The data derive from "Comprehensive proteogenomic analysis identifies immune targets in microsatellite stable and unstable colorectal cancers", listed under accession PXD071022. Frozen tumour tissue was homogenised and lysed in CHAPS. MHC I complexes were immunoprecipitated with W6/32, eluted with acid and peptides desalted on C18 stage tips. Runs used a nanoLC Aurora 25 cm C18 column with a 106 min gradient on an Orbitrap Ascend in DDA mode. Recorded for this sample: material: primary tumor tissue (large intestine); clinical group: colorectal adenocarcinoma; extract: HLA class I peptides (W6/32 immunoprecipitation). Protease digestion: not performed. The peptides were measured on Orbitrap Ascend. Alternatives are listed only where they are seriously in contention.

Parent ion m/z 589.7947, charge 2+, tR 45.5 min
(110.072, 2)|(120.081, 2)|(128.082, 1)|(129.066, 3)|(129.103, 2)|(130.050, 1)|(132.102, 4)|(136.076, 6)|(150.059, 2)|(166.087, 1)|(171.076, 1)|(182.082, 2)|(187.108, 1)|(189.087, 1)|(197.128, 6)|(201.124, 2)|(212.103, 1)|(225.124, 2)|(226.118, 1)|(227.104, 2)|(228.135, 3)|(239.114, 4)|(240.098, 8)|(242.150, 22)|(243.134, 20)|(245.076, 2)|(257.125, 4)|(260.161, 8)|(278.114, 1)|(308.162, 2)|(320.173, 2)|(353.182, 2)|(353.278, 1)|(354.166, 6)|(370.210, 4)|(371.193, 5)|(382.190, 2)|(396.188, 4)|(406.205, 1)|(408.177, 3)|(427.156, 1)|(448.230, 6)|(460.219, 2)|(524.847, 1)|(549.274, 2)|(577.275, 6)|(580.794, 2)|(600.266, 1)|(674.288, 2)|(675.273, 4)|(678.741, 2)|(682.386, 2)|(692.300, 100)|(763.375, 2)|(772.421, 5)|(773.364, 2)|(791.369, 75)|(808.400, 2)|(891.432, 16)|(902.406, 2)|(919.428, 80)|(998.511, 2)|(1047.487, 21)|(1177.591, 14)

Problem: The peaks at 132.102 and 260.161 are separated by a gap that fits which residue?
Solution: The spacing of 128.059 matches glutamine (Q), whose residue mass is 128.059.

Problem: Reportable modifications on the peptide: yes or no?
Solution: None to report.

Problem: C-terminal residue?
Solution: That is leucine or isoleucine (L/I).

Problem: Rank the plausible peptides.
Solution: RYQEDVQQL, probability 0.99

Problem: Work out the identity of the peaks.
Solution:
132.102 y1
136.076 imm. Y
228.135 int VQ
242.150 y2-H2O
243.134 y2-NH3
245.076 int ED
257.125 int QQ
260.161 y2
320.173 b2
370.210 y3-H2O
371.193 y3-NH3
396.188 b6++
448.230 b3
460.219 b7++
577.275 b4
580.794 precursor-H2O++
674.288 b5-H2O
675.273 b5-NH3
692.300 b5
763.375 a6
773.364 b6-H2O
791.369 b6
891.432 a7
902.406 b7-NH3
919.428 b7
1047.487 b8

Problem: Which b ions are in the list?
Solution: b2, b3, b4, b5, b6, b7 and b8.